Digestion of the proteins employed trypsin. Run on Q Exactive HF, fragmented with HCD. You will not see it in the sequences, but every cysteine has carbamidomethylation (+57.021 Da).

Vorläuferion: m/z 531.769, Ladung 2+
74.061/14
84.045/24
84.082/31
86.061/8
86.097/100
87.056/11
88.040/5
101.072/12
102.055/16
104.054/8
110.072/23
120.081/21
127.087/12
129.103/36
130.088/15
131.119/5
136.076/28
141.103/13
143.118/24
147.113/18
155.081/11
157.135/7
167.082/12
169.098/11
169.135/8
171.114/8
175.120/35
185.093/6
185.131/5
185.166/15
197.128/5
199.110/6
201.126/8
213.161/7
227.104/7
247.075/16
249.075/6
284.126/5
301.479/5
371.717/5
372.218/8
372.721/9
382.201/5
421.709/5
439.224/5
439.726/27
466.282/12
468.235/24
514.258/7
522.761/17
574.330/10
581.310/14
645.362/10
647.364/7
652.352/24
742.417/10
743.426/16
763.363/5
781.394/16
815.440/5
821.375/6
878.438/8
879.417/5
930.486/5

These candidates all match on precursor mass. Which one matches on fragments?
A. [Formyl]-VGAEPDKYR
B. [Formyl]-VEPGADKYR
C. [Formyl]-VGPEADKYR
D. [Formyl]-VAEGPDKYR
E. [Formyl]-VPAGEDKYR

Answer: C
Matched b and y ions stand at 7 for A, 5 for B, 9 for C, 5 for D and 4 for E.

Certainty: fairly confident, 85%
Annotation: 175.120 y1, 84.082 imm. K-NH3, 136.076 imm. Y, 439.726 y7++, 652.352 y5, 468.235 y8++, 84.045 imm. E-H2O, 522.761 p-H2O++, 102.055 imm. E, 781.394 y6, 581.310 y4, 167.082 b2-H2O, 466.282 y3, 878.438 y7, 185.093 b2, 763.363 y6-H2O, 88.040 imm. D, 382.201 y6-H2O++, 284.126 internal GPE